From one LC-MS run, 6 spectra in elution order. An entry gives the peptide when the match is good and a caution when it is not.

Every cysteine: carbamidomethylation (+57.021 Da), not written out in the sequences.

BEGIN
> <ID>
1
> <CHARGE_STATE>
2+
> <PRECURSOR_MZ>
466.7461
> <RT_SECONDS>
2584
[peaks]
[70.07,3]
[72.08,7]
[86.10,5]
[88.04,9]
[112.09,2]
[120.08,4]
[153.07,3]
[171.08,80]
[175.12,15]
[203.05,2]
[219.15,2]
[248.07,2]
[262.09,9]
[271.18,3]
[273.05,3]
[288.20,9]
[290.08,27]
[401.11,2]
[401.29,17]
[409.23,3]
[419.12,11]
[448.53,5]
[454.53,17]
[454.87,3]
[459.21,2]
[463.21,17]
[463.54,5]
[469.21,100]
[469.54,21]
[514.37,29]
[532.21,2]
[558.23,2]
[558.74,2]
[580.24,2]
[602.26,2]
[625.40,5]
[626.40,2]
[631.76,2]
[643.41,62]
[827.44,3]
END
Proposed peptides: not identified

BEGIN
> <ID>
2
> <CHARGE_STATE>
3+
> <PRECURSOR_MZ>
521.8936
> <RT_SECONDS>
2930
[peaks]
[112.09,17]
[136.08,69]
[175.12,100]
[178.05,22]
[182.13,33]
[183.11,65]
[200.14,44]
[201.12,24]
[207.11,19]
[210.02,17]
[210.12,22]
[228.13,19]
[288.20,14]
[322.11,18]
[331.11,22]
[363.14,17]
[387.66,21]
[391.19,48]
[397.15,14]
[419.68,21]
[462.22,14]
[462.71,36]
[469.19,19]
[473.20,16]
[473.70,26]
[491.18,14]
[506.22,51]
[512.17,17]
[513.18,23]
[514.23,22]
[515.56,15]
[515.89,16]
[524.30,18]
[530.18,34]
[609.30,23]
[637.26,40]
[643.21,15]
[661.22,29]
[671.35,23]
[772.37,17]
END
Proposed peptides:
1) QVLGNDYIMDSER with an aluminium ion in place of three protons (+23.958 Da) (unlocalised), 90%
Fragment matches:
175.12,y(1)
391.19,y(3)
530.18,y(4)
661.22,y(5)
331.11,y(5)²⁺
387.66,y(6)²⁺
228.13,b(2)
512.17,y(4)-H2O
643.21,y(5)-H2O
322.11,y(5)-H2O²⁺
210.12,b(2)-H2O
609.30,b(6)-H2O
772.37,b(7)-H2O
200.14,a(2)
515.89,prec-H2O³⁺
506.22,NDYI internal
112.09,immonium R-NH3
136.08,immonium Y

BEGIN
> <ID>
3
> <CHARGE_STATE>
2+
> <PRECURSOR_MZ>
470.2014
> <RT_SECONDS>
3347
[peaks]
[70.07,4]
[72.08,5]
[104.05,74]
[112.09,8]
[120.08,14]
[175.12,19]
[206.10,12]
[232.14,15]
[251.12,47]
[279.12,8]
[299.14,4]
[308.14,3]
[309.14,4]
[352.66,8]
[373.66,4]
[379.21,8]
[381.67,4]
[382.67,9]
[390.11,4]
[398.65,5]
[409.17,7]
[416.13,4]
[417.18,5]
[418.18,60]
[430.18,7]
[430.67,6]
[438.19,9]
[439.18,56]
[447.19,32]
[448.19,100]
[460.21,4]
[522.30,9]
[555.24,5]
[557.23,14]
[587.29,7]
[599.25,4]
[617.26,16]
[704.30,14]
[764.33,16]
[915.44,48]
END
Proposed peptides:
1) MFDVFTR with an aluminium ion in place of three protons (+23.958 Da) (unlocalised), 25%
Fragment matches:
175.12,y(1)
522.30,y(4)
279.12,b(2)
251.12,a(2)
390.11,a(3)
72.08,immonium V
104.05,immonium M
112.09,immonium R-NH3
120.08,immonium F

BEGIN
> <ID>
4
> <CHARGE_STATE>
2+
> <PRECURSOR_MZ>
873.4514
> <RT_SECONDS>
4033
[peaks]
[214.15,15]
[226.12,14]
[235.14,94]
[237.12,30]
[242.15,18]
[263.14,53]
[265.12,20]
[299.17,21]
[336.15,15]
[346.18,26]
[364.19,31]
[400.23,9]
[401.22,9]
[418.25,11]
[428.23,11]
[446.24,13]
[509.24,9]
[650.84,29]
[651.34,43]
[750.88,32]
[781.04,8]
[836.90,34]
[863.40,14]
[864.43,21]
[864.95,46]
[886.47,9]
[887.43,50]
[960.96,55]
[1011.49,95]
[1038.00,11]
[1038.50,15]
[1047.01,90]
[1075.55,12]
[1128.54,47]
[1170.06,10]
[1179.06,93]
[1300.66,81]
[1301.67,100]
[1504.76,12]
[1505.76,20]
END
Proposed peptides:
1) QLGFPQIVW(diox)QNEVR, 35%
Fragment matches:
863.40,y(6)
1075.55,y(8)
1300.66,y(10)
650.84,y(10)²⁺
1504.76,y(12)
242.15,b(2)
299.17,b(3)
446.24,b(4)
428.23,b(4)-H2O
214.15,a(2)
418.25,a(4)
651.34,y(10)²⁺ 13C
1301.67,y(10) 13C
1505.76,y(12) 13C

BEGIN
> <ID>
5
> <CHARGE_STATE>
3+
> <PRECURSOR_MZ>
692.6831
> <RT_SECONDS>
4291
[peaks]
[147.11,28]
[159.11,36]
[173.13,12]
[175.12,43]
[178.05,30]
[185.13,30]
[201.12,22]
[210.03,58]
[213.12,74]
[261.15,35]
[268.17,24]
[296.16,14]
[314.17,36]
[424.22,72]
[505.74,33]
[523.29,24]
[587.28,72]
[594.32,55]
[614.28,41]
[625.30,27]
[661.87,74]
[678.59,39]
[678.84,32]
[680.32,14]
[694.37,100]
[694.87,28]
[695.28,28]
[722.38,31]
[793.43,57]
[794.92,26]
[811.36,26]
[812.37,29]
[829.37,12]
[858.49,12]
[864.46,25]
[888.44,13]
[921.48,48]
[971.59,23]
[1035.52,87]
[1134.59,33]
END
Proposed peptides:
1) (fo)-ALTDNAQSLVNGAAQAVYNK, 75%
2) ALT(fo)DNAQSLVNGAAQAVYNK, 10%
These differ only in where the modification sits.
Fragment matches for the leading candidate:
147.11,y(1)
261.15,y(2)
424.22,y(3)
523.29,y(4)
594.32,y(5)
722.38,y(6)
864.46,y(8)
921.48,y(9)
1035.52,y(10)
1134.59,y(11)
213.12,b(2)
314.17,b(3)
614.28,b(6)
829.37,b(8)
296.16,b(3)-H2O
811.36,b(8)-H2O
185.13,a(2)
173.13,SL-CO internal
201.12,SL internal

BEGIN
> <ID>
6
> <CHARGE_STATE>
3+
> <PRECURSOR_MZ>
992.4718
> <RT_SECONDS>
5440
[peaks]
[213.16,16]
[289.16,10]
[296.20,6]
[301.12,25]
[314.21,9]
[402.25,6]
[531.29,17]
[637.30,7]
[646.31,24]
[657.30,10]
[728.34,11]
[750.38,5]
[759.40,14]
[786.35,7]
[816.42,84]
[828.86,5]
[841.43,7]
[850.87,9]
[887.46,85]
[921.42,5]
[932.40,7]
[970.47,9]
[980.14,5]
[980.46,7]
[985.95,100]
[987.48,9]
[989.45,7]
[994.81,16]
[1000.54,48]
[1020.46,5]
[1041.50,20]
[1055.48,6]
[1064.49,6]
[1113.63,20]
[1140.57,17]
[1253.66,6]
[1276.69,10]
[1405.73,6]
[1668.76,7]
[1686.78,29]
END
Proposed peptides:
1) IVTYCLVAGGTGPLDEYLIAGIDEINR with an iron(III) ion in place of three protons (+52.911 Da); the site is not settled, 90%
Fragment matches:
289.16,y(2)
402.25,y(3)
531.29,y(4)
646.31,y(5)
759.40,y(6)
816.42,y(7)
887.46,y(8)
1000.54,y(9)
1113.63,y(10)
1276.69,y(11)
1405.73,y(12)
213.16,b(2)
314.21,b(3)
637.30,b(5)
750.38,b(6)
1668.76,y(14)-H2O
1055.48,y(20)-NH3²⁺
296.20,b(3)-H2O

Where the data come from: organism=Synechocystis sp. PCC 6803 substr. GT-S. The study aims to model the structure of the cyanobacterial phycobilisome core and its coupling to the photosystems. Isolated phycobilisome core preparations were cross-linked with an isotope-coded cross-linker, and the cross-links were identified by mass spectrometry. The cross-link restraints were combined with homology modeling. The sample: treatment: BS3 chemical cross-linking. Proteolysis was carried out with trypsin. The mass spectrometer was Q Exactive HF.